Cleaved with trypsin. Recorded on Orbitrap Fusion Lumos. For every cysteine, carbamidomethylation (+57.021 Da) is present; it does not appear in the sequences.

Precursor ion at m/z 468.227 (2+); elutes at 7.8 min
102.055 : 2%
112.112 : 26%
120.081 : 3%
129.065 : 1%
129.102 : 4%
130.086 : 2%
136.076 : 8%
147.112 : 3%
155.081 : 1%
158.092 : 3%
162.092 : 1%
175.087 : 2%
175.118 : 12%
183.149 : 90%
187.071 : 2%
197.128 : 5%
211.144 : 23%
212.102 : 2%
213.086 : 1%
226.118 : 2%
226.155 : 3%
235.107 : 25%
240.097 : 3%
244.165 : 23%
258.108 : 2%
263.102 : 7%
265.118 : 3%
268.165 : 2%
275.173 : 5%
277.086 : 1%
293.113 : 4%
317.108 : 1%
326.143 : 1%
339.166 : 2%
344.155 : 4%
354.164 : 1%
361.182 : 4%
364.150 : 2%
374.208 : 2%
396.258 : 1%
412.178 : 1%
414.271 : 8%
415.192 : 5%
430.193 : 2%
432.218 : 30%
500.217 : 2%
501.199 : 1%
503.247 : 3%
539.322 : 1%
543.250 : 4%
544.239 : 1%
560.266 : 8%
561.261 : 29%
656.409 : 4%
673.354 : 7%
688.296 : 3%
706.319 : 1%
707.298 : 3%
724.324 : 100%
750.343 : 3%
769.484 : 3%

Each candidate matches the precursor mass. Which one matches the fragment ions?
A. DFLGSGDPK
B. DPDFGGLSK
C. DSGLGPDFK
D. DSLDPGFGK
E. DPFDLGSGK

A, which is DFLGSGDPK. Matched b and y ions by option: 6 for A, 2 for B, 2 for C, 1 for D and 2 for E.

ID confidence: 98%
Labelled peaks:
147.11 y1 +K
244.17 y2 +P
503.25 y5 +SGD
560.27 y6 +G
673.35 y7 +L
263.10 b2 +DF
129.10 y1-H2O
130.09 y1-NH3
226.16 y2-H2O
415.19 b4-H2O
235.11 a2
120.08 Imm-F